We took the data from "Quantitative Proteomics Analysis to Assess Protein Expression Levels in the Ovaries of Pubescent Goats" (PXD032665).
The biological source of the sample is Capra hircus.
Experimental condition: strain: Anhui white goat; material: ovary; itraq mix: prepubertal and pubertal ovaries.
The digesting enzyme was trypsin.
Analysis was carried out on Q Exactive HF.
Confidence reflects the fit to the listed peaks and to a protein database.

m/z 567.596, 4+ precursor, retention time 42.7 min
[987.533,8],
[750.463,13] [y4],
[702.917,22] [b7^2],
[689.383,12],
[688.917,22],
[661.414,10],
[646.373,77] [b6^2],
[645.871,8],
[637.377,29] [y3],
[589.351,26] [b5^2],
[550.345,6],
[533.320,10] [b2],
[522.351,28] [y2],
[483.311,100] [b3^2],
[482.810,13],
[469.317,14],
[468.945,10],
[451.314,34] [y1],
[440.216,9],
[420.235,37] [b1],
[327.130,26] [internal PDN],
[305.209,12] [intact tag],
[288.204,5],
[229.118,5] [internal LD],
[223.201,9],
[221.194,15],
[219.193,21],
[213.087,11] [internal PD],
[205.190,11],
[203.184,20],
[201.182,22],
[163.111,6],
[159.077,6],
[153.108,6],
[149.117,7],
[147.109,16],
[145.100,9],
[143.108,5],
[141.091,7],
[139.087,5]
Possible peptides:
#1 [iTRAQ8plex]-DIK[iTRAQ8plex]PDNLLLDAK[iTRAQ8plex] [0.99]
Intensity explained: 61%; Backbone bonds with an ion: 10 of 11; Source protein: non-specific serine/threonine protein kinase (STK38L, A0A452EP22); Position in protein: 213-224; Taxon: Capra hircus; Order not shown by the fragments: P4-D5